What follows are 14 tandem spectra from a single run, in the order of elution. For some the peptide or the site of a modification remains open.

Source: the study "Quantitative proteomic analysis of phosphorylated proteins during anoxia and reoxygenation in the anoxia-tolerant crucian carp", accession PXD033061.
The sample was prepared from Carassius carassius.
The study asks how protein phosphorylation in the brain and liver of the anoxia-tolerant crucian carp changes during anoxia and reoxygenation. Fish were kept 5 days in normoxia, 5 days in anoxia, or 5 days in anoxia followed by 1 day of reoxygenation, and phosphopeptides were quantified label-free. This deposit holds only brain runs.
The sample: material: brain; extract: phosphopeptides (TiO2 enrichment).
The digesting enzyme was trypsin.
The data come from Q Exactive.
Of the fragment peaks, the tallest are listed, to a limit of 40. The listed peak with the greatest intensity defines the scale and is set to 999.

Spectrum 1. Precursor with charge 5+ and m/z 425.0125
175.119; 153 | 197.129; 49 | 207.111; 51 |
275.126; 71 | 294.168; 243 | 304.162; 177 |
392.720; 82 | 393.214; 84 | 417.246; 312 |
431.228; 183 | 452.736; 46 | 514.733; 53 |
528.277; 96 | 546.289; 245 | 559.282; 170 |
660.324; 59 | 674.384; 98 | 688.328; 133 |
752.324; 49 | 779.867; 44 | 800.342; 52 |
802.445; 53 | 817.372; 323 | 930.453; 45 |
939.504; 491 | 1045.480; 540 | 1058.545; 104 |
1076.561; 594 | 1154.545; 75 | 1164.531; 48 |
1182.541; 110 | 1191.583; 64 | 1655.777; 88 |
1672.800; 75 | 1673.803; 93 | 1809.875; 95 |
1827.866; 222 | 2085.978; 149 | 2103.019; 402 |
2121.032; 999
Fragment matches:
- y1, 175.119
- y2, 304.162
- y3, 417.246
- y4, 546.289
- y5, 674.384
- y6, 802.445
- y7, 939.504
- y8, 1076.561
- y9, 1191.583
- y14, 1827.866
- b2, 294.168
- b3, 431.228
- b4, 559.282
- b5, 688.328
- b6, 817.372
- b7, 930.453
- b8, 1045.480
- b9, 1182.541
- y4-18, 528.277
- y6-18^2, 392.720
- y6-17^2, 393.214
- y8-18, 1058.545
- y13-18, 1672.800
- y13-17, 1673.803
- y14-18, 1809.875
- b3-18^2, 207.111
- b6-17, 800.342
- b8-17^2, 514.733
- b9-18, 1164.531
- b12-17^2, 779.867
- a9, 1154.545
- precursor, 2121.032
- int HH, 275.126
Hits:
#1 RHHQEEIDHHQKEIER: near certain, 99%
PTMs: none | Molecular formula: C88H137N33O29 | Source protein: ATPase inhibitor, mitochondrial (LOC113095770, A0A6P6P837) | Protein positions: 73-88

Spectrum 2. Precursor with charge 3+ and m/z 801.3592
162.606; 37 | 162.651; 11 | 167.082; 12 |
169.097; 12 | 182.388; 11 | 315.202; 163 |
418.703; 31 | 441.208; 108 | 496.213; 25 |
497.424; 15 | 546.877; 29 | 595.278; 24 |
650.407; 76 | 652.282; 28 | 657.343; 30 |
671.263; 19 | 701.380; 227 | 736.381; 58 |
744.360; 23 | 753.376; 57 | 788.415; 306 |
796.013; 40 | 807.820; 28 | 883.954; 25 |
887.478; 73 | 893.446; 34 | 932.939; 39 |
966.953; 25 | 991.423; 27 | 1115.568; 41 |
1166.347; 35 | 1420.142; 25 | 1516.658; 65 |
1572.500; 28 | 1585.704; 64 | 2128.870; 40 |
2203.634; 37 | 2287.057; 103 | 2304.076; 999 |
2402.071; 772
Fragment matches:
- y3, 315.202
- y7, 701.380
- y8, 788.415
- y9, 887.478
- y11, 1115.568
- y13^2, 657.343
- b15^2, 807.820
- y19-98^2, 966.953
- b2-17, 169.097
- b5-98, 441.208
- b10-98, 991.423
- b10-98^2, 496.213
- b12-98^2, 595.278
- b13-98^2, 652.282
- b15-98, 1516.658
- precursor, 2402.071
Hits:
#1 KGEGS[+79.9663]PTKGS[+79.9663]PTNNVSPTSTPAK: likely, 75%
#2 KGEGS[+79.9663]PT[+79.9663]KGSPTNNVSPTSTPAK: long shot, 10%
Localization is not certain.

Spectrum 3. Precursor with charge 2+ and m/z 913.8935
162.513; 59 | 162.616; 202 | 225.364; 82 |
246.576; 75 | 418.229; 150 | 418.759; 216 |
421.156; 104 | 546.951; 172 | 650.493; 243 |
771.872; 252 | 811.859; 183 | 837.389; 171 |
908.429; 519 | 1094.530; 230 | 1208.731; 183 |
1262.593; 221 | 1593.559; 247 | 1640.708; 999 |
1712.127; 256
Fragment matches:
- y4, 418.229
- y9, 837.389
- y10, 908.429
- y12, 1094.530
- y17, 1640.708
- y17-98^2, 771.872
- y17-18^2, 811.859
Hits:
#1 DAPNS[+79.9663]PASVASSGSTPSSK: very likely, 90%
PTMs: phosphorylation on S5 | Molecular formula: C70H116N21O34P

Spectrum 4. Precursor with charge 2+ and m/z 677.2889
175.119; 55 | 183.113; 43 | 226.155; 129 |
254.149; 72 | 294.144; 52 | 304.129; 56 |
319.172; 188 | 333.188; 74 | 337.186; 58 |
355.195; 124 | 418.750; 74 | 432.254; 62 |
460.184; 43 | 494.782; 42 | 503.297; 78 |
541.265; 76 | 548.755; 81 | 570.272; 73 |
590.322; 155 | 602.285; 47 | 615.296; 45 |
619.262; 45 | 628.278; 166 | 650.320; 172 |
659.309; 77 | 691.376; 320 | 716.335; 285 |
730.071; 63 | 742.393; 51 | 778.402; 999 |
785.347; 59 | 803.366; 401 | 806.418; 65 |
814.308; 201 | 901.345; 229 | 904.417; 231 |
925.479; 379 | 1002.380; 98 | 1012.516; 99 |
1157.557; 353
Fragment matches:
- y1, 175.119
- y3, 333.188
- y4, 432.254
- y5, 503.297
- y6, 590.322
- y7, 691.376
- y8, 778.402
- y9, 925.479
- y10, 1012.516
- y7-18^2, 337.186
- y11-18^2, 541.265
Hits:
#1 S[+79.9663]SSSFSTSAVSAR: long shot, 35%
#2 SSS[+79.9663]SFSTSAVSAR: long shot, 30%
#3 SS[+79.9663]SSFSTSAVSAR: long shot, 25%
#4 SSSS[+79.9663]FSTSAVSAR: long shot, 10%
Localization is not certain.

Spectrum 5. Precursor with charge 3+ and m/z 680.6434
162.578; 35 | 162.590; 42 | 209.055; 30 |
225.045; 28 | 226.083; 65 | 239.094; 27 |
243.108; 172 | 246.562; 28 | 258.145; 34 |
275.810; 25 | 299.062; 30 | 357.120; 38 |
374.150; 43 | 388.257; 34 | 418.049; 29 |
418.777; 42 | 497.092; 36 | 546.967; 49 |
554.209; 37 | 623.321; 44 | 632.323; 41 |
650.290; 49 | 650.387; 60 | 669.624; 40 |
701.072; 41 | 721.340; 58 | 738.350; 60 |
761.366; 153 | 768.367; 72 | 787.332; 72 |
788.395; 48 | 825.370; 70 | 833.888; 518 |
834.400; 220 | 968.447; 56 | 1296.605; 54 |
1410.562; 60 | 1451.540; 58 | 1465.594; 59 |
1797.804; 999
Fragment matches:
- y3, 388.257
- y5, 632.323
- y6, 761.366
- y12^2, 768.367
- y13^2, 833.888
- y14, 1797.804
- b2, 243.108
- b3, 374.150
- y2-17, 258.145
- y13-17^2, 825.370
- b2-17, 226.083
- b3-17, 357.120
Hits:
#1 NQMMFERDNIEEDLQK: very likely, 90%
PTMs: none | Molecular formula: C84H134N24O31S2

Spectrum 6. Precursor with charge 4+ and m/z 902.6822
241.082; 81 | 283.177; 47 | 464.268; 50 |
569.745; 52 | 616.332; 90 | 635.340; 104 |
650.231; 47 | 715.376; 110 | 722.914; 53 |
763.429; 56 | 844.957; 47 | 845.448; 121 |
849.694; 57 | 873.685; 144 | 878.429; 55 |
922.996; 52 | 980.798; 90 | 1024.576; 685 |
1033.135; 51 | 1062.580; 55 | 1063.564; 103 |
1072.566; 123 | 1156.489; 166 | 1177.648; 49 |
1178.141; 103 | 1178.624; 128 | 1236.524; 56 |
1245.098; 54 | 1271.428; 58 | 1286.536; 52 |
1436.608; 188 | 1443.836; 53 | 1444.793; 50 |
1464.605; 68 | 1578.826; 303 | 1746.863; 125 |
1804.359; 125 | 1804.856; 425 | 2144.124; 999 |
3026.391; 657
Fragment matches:
- y7, 763.429
- y10, 1062.580
- y14, 1443.836
- y17^2, 844.957
- y19^2, 922.996
- y22, 2144.124
- y22^2, 1072.566
- y22^3, 715.376
- y24^2, 1177.648
- b5, 635.340
- b12, 1464.605
- y22-18^2, 1063.564
- b10-98, 1156.489
- a12, 1436.608
- precursor^2, 1804.359
- int PGK, 283.177
- y24^2 isotope, 1178.141
- precursor^2 isotope, 1804.856
Hits:
#1 NNLHRPSS[+79.9663]TS[+79.9663]PLPSDGVGSTPGKVEGISSTIVTR: long shot, 20%
#2 NNLHRPS[+79.9663]STS[+79.9663]PLPSDGVGSTPGKVEGISSTIVTR: long shot, 20%
#3 NNLHRPSST[+79.9663]S[+79.9663]PLPSDGVGSTPGKVEGISSTIVTR: long shot, 10%
#4 NNLHRPS[+79.9663]S[+79.9663]TSPLPSDGVGSTPGKVEGISSTIVTR: long shot, 5%
Localization is not certain.

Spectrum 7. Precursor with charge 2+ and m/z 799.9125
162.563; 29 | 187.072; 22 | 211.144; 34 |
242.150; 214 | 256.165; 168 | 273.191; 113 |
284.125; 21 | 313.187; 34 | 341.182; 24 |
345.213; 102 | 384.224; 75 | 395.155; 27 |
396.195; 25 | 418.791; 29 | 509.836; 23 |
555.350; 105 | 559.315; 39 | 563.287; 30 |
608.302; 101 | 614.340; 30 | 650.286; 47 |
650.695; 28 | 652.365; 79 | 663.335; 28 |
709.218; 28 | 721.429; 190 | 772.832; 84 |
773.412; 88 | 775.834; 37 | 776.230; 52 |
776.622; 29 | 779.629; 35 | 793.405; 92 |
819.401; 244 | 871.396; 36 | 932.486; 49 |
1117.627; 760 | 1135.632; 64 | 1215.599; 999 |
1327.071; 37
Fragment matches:
- y3, 345.213
- y5, 555.350
- y7, 819.401
- y8, 932.486
- y11, 1215.599
- y11^2, 608.302
- b3, 256.165
- b4, 384.224
- y7-98, 721.429
- y11-98, 1117.627
- y11-98^2, 559.315
- int GE, 187.072
- int LP, 211.144
- int LQ, 242.150
- int PGE, 284.125
- int ALQ, 313.187
Hits:
#1 AALQPGELPS[+79.9663]PLPTK: very likely, 90%
PTMs: phosphorylation on S10 | Molecular formula: C69H116N17O24P | Source protein: Cold shock domain-containing protein C2-like (LOC113067815, A0A6P6MJ77) | Protein positions: 39-53

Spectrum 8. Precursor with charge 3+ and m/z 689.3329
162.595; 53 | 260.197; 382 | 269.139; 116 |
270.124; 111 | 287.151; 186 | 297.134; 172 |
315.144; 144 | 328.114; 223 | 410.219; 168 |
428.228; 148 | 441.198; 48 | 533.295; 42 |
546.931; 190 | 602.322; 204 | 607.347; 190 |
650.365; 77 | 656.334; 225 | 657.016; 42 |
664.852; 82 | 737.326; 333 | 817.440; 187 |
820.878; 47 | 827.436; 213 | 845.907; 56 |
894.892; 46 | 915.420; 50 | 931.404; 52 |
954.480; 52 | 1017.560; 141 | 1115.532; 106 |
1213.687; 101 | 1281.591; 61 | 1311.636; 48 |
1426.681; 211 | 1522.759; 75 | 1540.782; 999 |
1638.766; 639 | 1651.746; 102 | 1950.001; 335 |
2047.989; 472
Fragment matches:
- y2, 260.197
- y5, 533.295
- y8, 915.420
- y10, 1115.532
- y12, 1311.636
- y12^2, 656.334
- y13, 1426.681
- y15, 1638.766
- b2, 315.144
- b3, 428.228
- y6-98, 602.322
- y8-98, 817.440
- y10-98, 1017.560
- y12-98, 1213.687
- y12-98^2, 607.347
- y13-98^2, 664.852
- y15-98, 1540.782
- y16-98^2, 827.436
- b2-18, 297.134
- b3-18, 410.219
- b6-18, 737.326
- b16-18^2, 894.892
- a2, 287.151
- int PDD, 328.114
- int LPDD, 441.198
Hits:
#1 QWLPDDPVSLSKS[+79.9663]ASDIK: likely, 80%
#2 QWLPDDPVSLSKSAS[+79.9663]DIK: long shot, 10%
#3 QWLPDDPVSLS[+79.9663]KSASDIK: long shot, 10%
Localization is not certain.
Source protein: Rho GTPase-activating protein 1-like (LOC113106099, A0A6P6PQV5) | Protein positions: 33-50

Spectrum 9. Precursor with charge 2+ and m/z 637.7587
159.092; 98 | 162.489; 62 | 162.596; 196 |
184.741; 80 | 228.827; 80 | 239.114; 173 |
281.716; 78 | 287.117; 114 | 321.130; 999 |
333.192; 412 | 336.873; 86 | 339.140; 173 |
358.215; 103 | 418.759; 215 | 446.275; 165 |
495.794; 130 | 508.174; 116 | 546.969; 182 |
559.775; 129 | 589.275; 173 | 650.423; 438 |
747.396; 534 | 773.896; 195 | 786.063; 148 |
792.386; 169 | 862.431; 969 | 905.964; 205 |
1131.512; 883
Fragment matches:
- y2, 333.192
- y3, 446.275
- y6, 747.396
- y7, 862.431
- imm. W, 159.092
Hits:
#1 NS[+79.9663]MDSVDLWK: very likely, 90%
PTMs: phosphorylation on S2 | Molecular formula: C51H80N13O21PS | Source protein: G-protein-signaling modulator 1-like isoform X1 (LOC113086758, A0A6P6NSA4) | Protein positions: 452-461

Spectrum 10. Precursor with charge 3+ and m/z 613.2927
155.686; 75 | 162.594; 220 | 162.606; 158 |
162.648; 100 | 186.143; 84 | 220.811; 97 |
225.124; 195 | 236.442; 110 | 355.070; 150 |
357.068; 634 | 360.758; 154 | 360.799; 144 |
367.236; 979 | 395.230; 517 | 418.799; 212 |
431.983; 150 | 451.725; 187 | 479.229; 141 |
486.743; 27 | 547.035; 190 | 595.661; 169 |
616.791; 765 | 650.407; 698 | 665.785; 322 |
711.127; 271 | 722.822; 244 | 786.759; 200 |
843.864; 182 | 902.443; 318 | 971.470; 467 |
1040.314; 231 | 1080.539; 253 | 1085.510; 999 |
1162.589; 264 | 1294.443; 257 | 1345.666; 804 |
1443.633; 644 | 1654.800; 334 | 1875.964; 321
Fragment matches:
- y8, 902.443
- y8^2, 451.725
- y11^2, 665.785
- y12, 1443.633
- b2, 225.124
- b4, 395.230
- y9-98, 971.470
- y10-98, 1085.510
- y11-98^2, 616.791
- y12-98, 1345.666
- a4, 367.236
Hits:
#1 [-17.0265]-QLGLIFNS[+79.9663]PHESPAHK: very likely, 90%
PTMs: cyclisation to pyroglutamate on the N-terminus and phosphorylation on S8 | Molecular formula: C80H121N22O26P

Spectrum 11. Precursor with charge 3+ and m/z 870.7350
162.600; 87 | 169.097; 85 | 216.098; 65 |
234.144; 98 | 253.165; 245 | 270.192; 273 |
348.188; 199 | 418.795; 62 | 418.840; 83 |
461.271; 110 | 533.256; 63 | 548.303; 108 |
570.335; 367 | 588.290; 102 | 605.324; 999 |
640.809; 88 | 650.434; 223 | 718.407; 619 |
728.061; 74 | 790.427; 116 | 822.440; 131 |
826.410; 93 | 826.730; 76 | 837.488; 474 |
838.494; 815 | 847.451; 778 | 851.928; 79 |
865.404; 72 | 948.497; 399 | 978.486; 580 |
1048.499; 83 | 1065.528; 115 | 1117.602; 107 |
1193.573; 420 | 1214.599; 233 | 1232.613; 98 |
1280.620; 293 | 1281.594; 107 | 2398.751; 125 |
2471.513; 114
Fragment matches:
- y2, 234.144
- y3, 348.188
- y4, 461.271
- y5, 548.303
- y6, 605.324
- y7, 718.407
- y9, 948.497
- b2, 270.192
- b6, 790.427
- b7, 847.451
- b8, 978.486
- b9, 1065.528
- b9^2, 533.256
- b10, 1193.573
- b11, 1280.620
- b11^2, 640.809
- y12-98, 1232.613
- b2-17, 253.165
- b9-17, 1048.499
- int SQ, 216.098
Hits:
#1 LRPFFEGMSQSSS[+79.9663]QTEIGSLNSK: likely, 65%
#2 LRPFFEGMSQSS[+79.9663]SQTEIGSLNSK: long shot, 35%
Localization is not certain.

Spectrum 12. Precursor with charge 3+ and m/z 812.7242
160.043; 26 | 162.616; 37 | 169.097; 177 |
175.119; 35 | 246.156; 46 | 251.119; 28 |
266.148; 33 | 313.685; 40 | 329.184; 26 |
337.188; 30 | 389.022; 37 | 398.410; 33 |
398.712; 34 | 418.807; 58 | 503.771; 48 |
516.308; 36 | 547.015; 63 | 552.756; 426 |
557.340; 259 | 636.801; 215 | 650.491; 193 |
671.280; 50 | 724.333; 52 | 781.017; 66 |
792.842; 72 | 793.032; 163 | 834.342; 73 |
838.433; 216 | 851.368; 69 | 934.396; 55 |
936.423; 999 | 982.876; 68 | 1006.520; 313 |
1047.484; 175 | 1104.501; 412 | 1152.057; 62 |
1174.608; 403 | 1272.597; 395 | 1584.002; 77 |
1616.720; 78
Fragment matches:
- y1, 175.119
- y2, 246.156
- y5, 557.340
- y6, 724.333
- y8, 936.423
- y10, 1104.501
- y10^2, 552.756
- y12, 1272.597
- y12^2, 636.801
- b3, 329.184
- b7, 851.368
- y6-98^2, 313.685
- y8-98, 838.433
- y10-98, 1006.520
- y10-98^2, 503.771
- y12-98, 1174.608
- b6-17, 671.280
- b7-17, 834.342
- b9-18, 1047.484
- int PA, 169.097
- int PAP, 266.148
- int PAPA, 337.188
Hits:
#1 ISQMNNYLTVPAPAPDS[+79.9663]PTIAR: very likely, 90%
PTMs: phosphorylation on S17 | Molecular formula: C103H167N28O36PS | Source protein: Sodium/hydrogen exchanger (LOC113115650, A0A6P6QZU4) | Protein positions: 644-665

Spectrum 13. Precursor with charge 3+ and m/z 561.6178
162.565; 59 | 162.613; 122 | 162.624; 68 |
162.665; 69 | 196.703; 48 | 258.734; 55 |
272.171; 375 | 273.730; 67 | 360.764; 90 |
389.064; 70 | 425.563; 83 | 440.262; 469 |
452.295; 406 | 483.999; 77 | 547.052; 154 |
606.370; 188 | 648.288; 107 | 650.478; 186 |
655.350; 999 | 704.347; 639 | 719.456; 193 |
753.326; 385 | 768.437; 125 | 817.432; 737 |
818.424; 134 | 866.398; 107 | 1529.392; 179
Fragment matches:
- y2, 272.171
- y6, 753.326
- b6, 704.347
- b7, 817.432
- y4-98, 440.262
- y5-18, 648.288
- y6-98, 655.350
- y7-98, 768.437
- b4-98, 452.295
- b6-98, 606.370
- b7-98, 719.456
Hits:
#1 RLS[+79.9663]LPGLLSQVS[+79.9663]PR: very likely, 90%
PTMs: phosphorylation on S3 and phosphorylation on S12 | Molecular formula: C67H121N21O25P2 | Source protein: Alsin isoform X4 (als2b, A0A6P6KCS7) | Protein positions: 508-521

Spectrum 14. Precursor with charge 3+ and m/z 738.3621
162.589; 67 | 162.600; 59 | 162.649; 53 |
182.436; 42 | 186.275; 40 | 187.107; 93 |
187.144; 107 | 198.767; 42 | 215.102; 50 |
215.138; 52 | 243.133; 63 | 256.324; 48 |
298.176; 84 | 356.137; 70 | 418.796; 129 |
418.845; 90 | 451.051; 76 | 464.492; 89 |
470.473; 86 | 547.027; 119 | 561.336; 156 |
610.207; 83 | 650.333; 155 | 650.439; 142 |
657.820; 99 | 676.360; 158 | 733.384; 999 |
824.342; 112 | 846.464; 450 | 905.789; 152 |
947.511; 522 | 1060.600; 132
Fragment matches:
- y5, 561.336
- y6, 676.360
- y7, 733.384
- y8, 846.464
- y9, 947.511
- y10, 1060.600
- b2, 215.102
- a2, 187.107
- int LT-28, 187.144
- int LT, 215.138
Hits:
#1 DVS[+79.9663]DNNLTLTLTLGDVVSTR: toss-up, 40%
#2 DVSDNNLT[+79.9663]LTLTLGDVVSTR: toss-up, 40%
#3 DVSDNNLTLT[+79.9663]LTLGDVVSTR: long shot, 5%
Localization is not certain.
Source protein: Fatty acid-binding protein, heart-like (FABP-3, A0A2Z2CFS7) | Protein positions: 108-127